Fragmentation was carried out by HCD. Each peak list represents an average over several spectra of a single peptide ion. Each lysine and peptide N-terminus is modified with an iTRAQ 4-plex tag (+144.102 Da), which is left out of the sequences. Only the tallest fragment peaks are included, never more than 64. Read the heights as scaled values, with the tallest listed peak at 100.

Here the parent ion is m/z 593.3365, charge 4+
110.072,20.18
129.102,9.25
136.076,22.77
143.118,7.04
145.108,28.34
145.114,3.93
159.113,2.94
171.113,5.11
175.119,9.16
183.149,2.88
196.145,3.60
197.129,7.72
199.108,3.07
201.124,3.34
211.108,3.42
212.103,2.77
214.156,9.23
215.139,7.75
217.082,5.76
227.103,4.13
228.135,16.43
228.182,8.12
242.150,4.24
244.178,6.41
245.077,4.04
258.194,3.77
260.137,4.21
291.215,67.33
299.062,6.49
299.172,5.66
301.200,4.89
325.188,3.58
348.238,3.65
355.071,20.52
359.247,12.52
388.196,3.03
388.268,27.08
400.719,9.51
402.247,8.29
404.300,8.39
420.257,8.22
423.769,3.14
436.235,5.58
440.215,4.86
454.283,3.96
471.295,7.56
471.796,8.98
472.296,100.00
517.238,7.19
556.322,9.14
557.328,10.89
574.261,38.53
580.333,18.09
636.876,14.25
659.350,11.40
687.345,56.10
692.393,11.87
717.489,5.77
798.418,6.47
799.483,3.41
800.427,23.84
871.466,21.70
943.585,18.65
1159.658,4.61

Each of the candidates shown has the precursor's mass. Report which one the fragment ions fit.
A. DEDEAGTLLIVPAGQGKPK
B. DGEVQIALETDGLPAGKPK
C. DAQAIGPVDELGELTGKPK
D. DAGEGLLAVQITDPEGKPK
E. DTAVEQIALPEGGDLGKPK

Select D (DAGEGLLAVQITDPEGKPK).

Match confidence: 0.99
Assigned peaks:
291.215 y1
388.268 y2
717.489 y4
359.247 y4^2+
423.769 y5^2+
943.585 y6
472.296 y6^2+
1159.658 y8
580.333 y8^2+
636.876 y9^2+
260.137 b1
388.196 b3
517.238 b4
574.261 b5
687.345 b6
800.427 b7
871.466 b8
692.393 y10-NH3^2+
659.350 a6
143.118 internal GL-CO
171.113 internal GL
197.129 internal IT-H2O
199.108 internal PE-CO
214.156 internal QI-CO
215.139 internal IT
217.082 internal TD
227.103 internal PE
228.135 internal VQ
242.150 internal QI
299.172 internal AVQ
556.322 internal PEGK
145.108 cleaved tag